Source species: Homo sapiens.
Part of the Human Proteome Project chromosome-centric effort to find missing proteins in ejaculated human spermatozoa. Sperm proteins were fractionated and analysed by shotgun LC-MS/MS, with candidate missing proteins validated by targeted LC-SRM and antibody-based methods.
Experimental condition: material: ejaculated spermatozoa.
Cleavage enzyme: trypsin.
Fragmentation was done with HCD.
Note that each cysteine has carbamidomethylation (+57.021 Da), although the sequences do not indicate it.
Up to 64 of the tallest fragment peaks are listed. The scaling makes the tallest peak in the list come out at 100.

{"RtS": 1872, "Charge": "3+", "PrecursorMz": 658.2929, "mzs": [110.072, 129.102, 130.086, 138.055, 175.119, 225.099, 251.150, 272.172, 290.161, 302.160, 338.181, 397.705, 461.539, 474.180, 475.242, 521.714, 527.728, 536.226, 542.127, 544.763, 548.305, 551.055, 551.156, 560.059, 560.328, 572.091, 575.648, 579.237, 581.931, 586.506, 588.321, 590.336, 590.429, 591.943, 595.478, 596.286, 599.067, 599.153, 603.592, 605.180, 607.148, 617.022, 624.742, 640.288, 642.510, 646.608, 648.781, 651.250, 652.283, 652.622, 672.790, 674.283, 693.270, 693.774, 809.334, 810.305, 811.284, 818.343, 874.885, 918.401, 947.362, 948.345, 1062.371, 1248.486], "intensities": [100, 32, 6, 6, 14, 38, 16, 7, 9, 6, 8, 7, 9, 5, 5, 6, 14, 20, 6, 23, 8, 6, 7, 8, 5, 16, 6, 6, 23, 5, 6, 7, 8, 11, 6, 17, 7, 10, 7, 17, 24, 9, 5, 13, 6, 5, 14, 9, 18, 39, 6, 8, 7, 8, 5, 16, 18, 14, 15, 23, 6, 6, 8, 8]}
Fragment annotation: 110.07 = imm H, 175.12 = y1, 225.10 = b2, 251.15 = internal-LH, 338.18 = b3, 397.71 = b7-H2O^2, 475.24 = b4, 536.23 = y4, 560.33 = a5, 588.32 = b5, 624.74 = y10^2, 651.25 = y5, 652.28 = parent-H2O^3, 652.62 = parent-NH3^3, 693.27 = y11^2, 693.77 = y11^2+i, 809.33 = y13-H2O^2, 811.28 = y6, 818.34 = y13^2, 874.89 = y14^2, 918.40 = y15^2, 948.35 = y7, 1062.37 = y8, 1248.49 = y10
Best match: HSLHLHSVNHCN[Deamidated]CNSR
Confidence: fairly high
Other possibilities: HSLHLHSVN[Deamidated]HCNCNSR [very low]
The peaks do not settle the modification site.
Calculated mass: 1971.8540 Da
Explained intensity: 50%
Protein match: Protein PROCA1 (PROCA1, Q8NCQ7)
Position in protein: 89-104
Species: Homo sapiens
Observed mass: 1971.857 Da